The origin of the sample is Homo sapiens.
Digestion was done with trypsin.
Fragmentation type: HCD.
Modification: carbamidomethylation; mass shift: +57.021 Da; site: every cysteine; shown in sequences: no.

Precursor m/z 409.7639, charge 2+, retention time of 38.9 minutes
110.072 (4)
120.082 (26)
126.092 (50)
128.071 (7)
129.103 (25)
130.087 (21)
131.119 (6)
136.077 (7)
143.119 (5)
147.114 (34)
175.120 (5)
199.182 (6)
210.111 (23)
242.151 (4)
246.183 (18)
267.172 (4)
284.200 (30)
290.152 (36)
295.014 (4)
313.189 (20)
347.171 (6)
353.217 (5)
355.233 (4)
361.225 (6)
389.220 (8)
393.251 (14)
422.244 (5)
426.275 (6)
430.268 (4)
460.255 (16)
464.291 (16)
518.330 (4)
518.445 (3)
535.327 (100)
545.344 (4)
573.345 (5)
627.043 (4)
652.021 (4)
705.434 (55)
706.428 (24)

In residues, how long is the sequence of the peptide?
Its length is 7 residues.

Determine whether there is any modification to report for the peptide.
The answer is yes: acetylation on the N-terminus.

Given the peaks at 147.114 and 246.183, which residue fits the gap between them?
The difference is 99.069, which corresponds to valine (V), residue mass 99.068.

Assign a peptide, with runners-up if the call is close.
[Acetyl]-LKAAFVK (confident, 98%)

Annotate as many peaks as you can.
120.082 immonium F | 129.103 y1-18 | 130.087 y1-17 | 147.114 y1 | 246.183 y2 | 267.172 b2-17 | 284.200 b2 | 290.152 int. AAF | 355.233 b3 | 389.220 int. AAFV | 393.251 y3 | 426.275 b4 | 464.291 y4 | 535.327 y5 | 573.345 b5

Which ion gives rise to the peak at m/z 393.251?
For m/z 393.251, the assignment is y3: the last 3 residues (FVK), charge 1+.